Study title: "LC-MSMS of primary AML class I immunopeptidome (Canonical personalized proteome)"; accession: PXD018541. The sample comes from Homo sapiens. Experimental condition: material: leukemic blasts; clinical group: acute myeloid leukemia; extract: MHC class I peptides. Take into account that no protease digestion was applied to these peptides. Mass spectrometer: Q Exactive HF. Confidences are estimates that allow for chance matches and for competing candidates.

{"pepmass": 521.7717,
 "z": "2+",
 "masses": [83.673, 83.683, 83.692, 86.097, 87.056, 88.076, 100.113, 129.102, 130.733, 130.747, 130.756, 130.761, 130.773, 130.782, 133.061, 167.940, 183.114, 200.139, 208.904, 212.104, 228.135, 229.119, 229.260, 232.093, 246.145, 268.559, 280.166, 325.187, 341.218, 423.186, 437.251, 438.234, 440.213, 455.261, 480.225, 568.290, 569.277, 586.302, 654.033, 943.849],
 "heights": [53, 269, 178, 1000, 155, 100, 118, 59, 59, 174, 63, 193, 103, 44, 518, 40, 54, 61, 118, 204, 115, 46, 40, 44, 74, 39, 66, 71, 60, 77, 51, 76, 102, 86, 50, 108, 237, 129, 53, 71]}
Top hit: QVLNMPNLN, probability 99%
Monoisotopic mass: 1041.5277 Da
Mass error: +1.1 ppm
Backbone bonds with an ion: 6 of 8
Source protein: Immunoglobulin G-binding protein A (spa, P38507)
Protein positions: 49-57
Precursor neutral mass: 1041.529 Da
Ion assignments: imm. L/I at 86.097, imm. N at 87.056, y1 at 133.061, a2 at 200.139, int PN at 212.104, b2 at 228.135, y2-17 at 229.119, y2 at 246.145, int PNL at 325.187, b3 at 341.218, b4-18 at 437.251, b4-17 at 438.234, y4-17 at 440.213, b4 at 455.261, b5-18 at 568.290, b5-17 at 569.277, b5 at 586.302